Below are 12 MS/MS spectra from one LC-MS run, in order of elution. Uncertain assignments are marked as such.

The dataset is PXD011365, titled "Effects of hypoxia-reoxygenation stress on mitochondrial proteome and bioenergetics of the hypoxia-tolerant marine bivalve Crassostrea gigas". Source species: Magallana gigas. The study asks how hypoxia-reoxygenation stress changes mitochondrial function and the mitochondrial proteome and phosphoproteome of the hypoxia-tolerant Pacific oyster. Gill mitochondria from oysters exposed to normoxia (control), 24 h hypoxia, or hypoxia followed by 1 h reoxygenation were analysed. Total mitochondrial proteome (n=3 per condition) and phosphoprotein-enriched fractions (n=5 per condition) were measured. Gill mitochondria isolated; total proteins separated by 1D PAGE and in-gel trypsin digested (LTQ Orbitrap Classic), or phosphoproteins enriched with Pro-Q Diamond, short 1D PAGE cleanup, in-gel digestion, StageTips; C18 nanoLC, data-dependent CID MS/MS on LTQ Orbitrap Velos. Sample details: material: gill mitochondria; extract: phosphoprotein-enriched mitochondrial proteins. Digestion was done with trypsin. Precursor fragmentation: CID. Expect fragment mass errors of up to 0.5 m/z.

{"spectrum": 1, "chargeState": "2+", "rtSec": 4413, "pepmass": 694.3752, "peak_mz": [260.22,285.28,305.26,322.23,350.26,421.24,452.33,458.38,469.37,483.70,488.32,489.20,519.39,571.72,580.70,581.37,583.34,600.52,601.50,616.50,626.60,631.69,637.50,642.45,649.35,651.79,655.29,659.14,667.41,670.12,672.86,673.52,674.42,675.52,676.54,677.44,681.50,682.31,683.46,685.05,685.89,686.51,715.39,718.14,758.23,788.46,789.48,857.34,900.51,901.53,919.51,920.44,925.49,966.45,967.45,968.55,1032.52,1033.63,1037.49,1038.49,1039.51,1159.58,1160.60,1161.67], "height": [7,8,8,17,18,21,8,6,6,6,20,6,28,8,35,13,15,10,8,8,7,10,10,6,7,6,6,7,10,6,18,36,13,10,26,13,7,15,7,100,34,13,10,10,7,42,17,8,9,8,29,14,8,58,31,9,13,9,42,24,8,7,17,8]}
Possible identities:
* NLGALMN(deam)GKPMLK (confidence 0.99)
Peak assignments: 685.05 (precursor-18^2+), 788.46 (y7), 673.52 (y6), 580.70 (y11^2+), 919.51 (y8), 488.32 (y4), 1160.60 (y11), 789.48 (y7 iso1), 583.34 (b6-17), 920.44 (y8 iso1), 674.42 (y6 iso1), 1032.52 (y9), 637.50 (y12^2+), 715.39 (b7), 900.51 (b9), 1033.63 (y9 iso1), 1161.67 (y11 iso1), 285.28 (b3), 616.50 (y5), 452.33 (b5-17), 260.22 (y2), 489.20 (y4 iso1), 469.37 (b5)

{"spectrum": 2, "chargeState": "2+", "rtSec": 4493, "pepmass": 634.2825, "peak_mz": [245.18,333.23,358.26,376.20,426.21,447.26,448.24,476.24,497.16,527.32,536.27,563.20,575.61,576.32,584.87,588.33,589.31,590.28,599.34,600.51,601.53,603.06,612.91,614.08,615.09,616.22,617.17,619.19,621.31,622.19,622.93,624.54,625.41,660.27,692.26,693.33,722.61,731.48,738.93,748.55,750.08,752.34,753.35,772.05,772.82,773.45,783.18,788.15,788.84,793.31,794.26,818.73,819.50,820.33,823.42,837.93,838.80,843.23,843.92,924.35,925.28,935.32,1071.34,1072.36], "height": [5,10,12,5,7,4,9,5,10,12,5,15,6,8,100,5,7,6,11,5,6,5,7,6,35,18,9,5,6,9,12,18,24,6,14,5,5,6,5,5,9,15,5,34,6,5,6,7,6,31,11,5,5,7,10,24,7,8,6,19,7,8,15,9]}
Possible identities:
* VPFMTEN(deam)DSAR (confidence 0.99)
Peak assignments: 584.87 (y10^2+), 793.31 (y7), 625.41 (precursor-18^2+), 924.35 (y8), 1071.34 (y9), 563.20 (y5), 692.26 (y6), 527.32 (y9-18^2+), 794.26 (y7 iso1), 333.23 (y3), 1072.36 (y9 iso1), 448.24 (y4), 576.32 (b5), 935.32 (b8), 820.33 (b7), 925.28 (y8 iso1), 536.27 (y9^2+), 693.33 (y6 iso1), 447.26 (a4)

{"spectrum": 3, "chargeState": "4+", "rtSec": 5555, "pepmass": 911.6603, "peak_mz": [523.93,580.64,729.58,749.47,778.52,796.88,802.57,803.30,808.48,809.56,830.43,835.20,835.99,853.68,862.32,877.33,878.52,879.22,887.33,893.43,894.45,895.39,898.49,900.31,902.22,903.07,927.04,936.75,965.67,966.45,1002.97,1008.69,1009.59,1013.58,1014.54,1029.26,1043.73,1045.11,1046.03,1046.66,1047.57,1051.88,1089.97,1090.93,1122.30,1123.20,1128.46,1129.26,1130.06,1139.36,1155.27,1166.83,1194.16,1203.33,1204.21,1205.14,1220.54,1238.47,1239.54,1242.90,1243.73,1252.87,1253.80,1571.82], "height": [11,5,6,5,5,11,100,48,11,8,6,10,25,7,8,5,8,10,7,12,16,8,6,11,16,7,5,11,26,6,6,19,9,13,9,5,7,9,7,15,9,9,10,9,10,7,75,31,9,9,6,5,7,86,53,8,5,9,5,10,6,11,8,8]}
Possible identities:
* FLDDEESSSEVPSSDEN(deam)VKEMEIPSEEVKTEK (confidence 0.65)
* FLDDEESSSEVPSSDENVKEMEIPSEEVKTEK via the M+1 peak (confidence 0.05)
Peak assignments for the first candidate: 1203.33 (y21^2+), 1128.46 (y30^3+), 835.99 (y22^3+), 1046.66 (y9), 523.93 (y9^2+), 1242.90 (b22^2+), 1089.97 (b29^3+), 1139.36 (b10), 1047.57 (y9 iso1), 1238.47 (b11), 1051.88 (y28^3+), 862.32 (y7), 1155.27 (y20^2+), 1239.54 (b11 iso1), 877.33 (b16^2+), 749.47 (b6), 1220.54 (b11-18)

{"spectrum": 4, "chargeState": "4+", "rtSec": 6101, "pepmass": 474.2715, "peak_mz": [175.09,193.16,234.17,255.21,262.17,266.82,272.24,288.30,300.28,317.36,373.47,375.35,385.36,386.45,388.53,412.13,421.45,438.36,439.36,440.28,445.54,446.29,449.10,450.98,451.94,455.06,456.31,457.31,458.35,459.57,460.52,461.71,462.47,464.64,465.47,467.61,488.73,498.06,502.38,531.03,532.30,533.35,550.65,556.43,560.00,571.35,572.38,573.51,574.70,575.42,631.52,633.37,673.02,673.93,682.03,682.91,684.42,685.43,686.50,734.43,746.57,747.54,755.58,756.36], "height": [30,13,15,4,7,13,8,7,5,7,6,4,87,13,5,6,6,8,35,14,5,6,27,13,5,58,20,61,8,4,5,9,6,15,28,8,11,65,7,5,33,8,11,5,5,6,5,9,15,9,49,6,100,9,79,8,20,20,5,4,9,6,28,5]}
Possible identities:
* IIKPAN(deam)HMIEITFPIR (confidence 0.90)
Peak assignments: 673.02 (b12-18^2+), 385.36 (y3), 682.03 (b12^2+), 455.06 (b12^3+), 631.52 (b11^2+), 532.30 (y4), 175.09 (y1), 755.58 (b13^2+), 574.70 (b10^2+), 266.82 (y4^2+), 386.45 (y3 iso1), 193.16 (y3^2+), 746.57 (y6 or b13-18^2+), 533.35 (y4 iso1), 288.30 (y2), 633.37 (y5)

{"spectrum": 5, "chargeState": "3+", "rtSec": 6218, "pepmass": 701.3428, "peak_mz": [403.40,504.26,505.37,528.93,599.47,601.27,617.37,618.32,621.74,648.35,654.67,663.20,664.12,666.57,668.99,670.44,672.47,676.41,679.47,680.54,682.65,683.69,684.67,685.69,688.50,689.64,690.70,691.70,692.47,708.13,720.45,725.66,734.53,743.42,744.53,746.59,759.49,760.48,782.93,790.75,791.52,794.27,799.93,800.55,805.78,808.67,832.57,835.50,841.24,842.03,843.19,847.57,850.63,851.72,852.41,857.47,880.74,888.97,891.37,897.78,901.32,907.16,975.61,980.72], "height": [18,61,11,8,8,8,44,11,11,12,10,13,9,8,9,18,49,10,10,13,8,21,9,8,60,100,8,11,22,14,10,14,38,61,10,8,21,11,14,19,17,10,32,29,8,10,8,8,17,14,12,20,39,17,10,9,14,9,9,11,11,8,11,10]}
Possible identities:
* AADLFHQN(deam)GTADTAALTLDR (confidence 0.80)
Peak assignments: 743.42 (b15^2+), 504.26 (y4), 688.50 (y6), 672.47 (b13^2+), 617.37 (y5), 850.63 (b17^2+), 734.53 (b15-18^2+), 799.93 (b16^2+), 759.49 (y7), 403.40 (y3), 670.44 (y6-18), 708.13 (b14^2+), 621.74 (b12^2+), 975.61 (y9), 760.48 (y7 iso1), 618.32 (y5 iso1), 505.37 (y4 iso1), 980.72 (y18^2+), 528.93 (b10^2+), 907.16 (b18^2+), 599.47 (y5-18)

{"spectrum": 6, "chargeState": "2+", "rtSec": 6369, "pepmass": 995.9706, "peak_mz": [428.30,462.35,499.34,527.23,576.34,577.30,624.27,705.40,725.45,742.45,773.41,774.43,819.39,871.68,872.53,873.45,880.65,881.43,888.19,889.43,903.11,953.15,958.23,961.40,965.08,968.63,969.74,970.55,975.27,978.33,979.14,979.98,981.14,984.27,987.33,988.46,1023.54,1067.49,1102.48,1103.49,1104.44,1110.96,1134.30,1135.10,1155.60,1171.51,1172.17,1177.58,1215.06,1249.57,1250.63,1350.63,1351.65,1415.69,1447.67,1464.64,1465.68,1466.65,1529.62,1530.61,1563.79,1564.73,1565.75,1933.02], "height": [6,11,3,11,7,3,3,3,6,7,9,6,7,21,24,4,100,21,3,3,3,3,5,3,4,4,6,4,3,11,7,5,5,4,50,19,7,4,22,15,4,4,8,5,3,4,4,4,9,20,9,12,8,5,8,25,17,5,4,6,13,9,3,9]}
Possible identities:
* GC(pam)PVVNTFDPANENPFAK (confidence 0.75)
Peak assignments: 880.65 (y16^2+), 1464.64 (y13), 1102.48 (y10), 871.68 (y16-18^2+), 1249.57 (y11), 1465.68 (y13 iso1), 1103.49 (y10 iso1), 1563.79 (y14), 1350.63 (y12), 527.23 (b5), 462.35 (y4), 1250.63 (y11 iso1), 773.41 (y14-18^2+), 1564.73 (y14 iso1), 1351.65 (y12 iso1), 1447.67 (y13-17), 576.34 (y5), 819.39 (y7), 742.45 (b7), 428.30 (b4), 725.45 (b7-17), 1415.69 (b13), 1529.62 (b14), 889.43 (b8), 1155.60 (b11-17), 499.34 (a5), 624.27 (b6-17), 705.40 (y6), 577.30 (y5 iso1)

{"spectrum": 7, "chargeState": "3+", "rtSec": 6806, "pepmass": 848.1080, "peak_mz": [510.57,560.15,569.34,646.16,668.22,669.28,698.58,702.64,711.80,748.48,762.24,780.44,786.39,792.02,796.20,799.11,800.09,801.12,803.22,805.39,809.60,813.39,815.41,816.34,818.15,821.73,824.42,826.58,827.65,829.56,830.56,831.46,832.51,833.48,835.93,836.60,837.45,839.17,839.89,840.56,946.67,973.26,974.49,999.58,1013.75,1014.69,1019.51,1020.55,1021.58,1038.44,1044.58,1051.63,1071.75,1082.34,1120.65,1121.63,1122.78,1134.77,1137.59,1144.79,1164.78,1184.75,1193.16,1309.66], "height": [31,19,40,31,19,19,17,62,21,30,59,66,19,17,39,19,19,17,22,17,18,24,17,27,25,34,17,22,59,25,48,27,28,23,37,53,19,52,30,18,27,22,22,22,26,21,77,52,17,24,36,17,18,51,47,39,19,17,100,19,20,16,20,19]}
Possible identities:
* ANPPSQ(deam)PSVTEVTITPTTADFIVR (confidence 0.45)
* AN(deam)PPSQPSVTEVTITPTTADFIVR (confidence 0.35)
Peak assignments for the first candidate: 1019.51 (y9), 780.44 (b8), 1020.55 (y9 iso1), 1082.34 (y20^2+), 1120.65 (y10), 1121.63 (y10 iso1), 821.73 (y7), 510.57 (y9^2+), 832.51 (y15^2+), 711.80 (b14^2+), 1309.66 (b13), 668.22 (y12^2+), 1184.75 (b23^2+)

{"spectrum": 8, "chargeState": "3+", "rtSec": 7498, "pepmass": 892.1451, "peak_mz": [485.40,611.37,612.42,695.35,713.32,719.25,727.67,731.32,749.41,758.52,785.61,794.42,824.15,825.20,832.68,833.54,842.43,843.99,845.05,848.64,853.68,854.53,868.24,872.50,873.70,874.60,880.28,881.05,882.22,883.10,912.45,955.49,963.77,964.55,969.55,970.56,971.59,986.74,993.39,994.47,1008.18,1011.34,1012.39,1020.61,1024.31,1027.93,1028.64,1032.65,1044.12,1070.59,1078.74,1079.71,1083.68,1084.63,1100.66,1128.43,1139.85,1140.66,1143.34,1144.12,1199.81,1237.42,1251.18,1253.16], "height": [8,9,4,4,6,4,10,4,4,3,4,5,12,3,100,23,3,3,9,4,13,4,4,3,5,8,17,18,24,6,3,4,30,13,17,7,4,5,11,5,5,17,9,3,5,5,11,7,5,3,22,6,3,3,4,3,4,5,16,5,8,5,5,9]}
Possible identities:
* EFIETEYVPIKQNNPNFPVLIR(me) (confidence 0.85)
Peak assignments: 832.68 (y14^2+), 963.77 (y16^2+), 882.22 (y15^2+), 1078.74 (y18^2+), 969.55 (y8), 1011.34 (b8), 1143.34 (y19^2+), 853.68 (b14^2+), 993.39 (b8-18), 727.67 (y12^2+), 611.37 (y5), 1012.39 (b8 iso1), 1199.81 (y20^2+), 485.40 (y8^2+ or y12^3+), 970.56 (y8 iso1), 1032.65 (b17^2+), 994.47 (b8-18 iso1), 731.32 (b6-18), 612.42 (y5 iso1), 749.41 (b6), 758.52 (y6), 912.45 (b7), 872.50 (y7), 1083.68 (y9)

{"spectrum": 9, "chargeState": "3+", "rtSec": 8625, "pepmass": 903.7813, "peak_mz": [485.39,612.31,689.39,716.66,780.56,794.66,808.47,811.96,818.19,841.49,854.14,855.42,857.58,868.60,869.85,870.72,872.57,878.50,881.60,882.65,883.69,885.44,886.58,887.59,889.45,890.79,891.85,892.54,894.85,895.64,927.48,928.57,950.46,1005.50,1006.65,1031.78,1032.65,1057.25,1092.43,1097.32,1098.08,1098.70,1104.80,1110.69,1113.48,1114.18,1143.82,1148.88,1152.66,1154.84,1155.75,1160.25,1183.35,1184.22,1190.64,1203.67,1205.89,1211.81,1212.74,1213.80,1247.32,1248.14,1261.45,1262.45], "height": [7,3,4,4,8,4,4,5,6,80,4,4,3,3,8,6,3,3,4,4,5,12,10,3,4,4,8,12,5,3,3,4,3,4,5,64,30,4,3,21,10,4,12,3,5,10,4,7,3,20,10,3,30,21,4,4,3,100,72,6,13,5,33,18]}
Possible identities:
* STVGGDMPLLSLGGYEKDAESVLN(deam)GAK (confidence 0.80)
Peak assignments: 1211.81 (y24^2+), 841.49 (y25^3+), 1031.78 (y20^2+), 1261.45 (y12 or y25^2+), 1183.35 (y23^2+), 1097.32 (y21^2+), 1154.84 (y22^2+), 869.85 (y17^2+), 780.56 (b16-18^2+), 889.45 (y9), 689.39 (y7)

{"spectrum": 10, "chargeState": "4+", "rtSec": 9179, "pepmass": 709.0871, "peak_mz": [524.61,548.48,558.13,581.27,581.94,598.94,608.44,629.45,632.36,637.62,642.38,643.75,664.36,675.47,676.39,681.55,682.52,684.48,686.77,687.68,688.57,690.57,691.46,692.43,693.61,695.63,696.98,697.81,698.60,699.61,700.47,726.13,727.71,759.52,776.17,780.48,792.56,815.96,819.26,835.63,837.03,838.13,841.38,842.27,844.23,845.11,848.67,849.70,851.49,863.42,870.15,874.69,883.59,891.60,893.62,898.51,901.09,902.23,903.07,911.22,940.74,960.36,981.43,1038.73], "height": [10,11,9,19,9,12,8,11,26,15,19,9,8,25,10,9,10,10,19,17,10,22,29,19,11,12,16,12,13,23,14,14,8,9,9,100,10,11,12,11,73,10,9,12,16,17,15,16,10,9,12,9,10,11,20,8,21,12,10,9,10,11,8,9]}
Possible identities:
* KIDN(deam)DFANELIEFSTGYEHGEYIK (confidence 0.30)
* KIDNDFAN(deam)ELIEFSTGYEHGEYIK (confidence 0.25)
Peak assignments for the first candidate: 780.48 (y13^2+), 837.03 (y14^2+), 893.62 (y15^2+), 870.15 (b15^2+), 776.17 (b13^2+), 898.51 (b16^2+)

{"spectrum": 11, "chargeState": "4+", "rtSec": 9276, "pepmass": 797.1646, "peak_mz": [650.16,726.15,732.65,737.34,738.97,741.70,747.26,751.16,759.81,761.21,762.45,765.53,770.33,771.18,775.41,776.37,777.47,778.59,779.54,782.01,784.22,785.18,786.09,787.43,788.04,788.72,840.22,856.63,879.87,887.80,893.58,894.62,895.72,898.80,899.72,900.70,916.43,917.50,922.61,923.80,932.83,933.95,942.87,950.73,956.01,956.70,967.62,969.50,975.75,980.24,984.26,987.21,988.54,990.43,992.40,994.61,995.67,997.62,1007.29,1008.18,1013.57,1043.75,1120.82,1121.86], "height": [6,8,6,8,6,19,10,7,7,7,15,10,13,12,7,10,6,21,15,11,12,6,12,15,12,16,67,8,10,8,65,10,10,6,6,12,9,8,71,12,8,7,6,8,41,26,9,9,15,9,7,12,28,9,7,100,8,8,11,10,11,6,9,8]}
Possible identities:
* GFDTSC(cam)PIGDLISKDKLPNPENVQLWLK via the M+1 peak (confidence 0.40)
Peak assignments: 994.61 (y26^3+), 922.61 (y24^3+), 840.22 (y22^3+), 893.58 (y23^3+), 956.01 (y25^3+), 900.70 (y7), 747.26 (b7-18), 650.16 (b6-18)

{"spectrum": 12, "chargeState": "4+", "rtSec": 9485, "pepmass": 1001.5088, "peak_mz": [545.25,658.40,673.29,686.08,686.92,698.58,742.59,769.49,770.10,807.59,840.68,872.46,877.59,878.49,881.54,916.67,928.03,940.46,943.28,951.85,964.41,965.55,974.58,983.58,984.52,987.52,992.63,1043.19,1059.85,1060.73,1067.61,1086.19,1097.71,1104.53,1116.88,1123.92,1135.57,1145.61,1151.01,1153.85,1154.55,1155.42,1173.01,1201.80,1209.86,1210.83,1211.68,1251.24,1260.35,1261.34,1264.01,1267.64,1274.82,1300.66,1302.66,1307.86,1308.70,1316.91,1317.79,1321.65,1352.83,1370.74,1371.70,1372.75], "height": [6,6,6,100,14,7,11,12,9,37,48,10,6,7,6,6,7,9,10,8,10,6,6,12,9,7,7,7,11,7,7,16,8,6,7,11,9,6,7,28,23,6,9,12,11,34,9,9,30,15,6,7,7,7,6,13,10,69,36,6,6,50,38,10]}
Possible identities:
* NVFVNC(cam)VDFGDTHLESFPDLLVLPPVIYQLQQER via the M+1 peak (confidence 0.80)
Peak assignments: 686.08 (y11^2+), 1316.91 (b23^2+), 1370.74 (y11), 1371.70 (y11 iso1), 1210.83 (b21^2+), 1260.35 (b22^2+), 1153.85 (b20^2+), 1307.86 (b23-18^2+), 1201.80 (b21-18^2+), 742.59 (y12^2+), 964.41 (y7), 1251.24 (b22-18^2+), 1135.57 (b10-17), 1097.71 (b19^2+), 1267.64 (b11), 673.29 (y5), 965.55 (y7 iso1), 1352.83 (y11-18)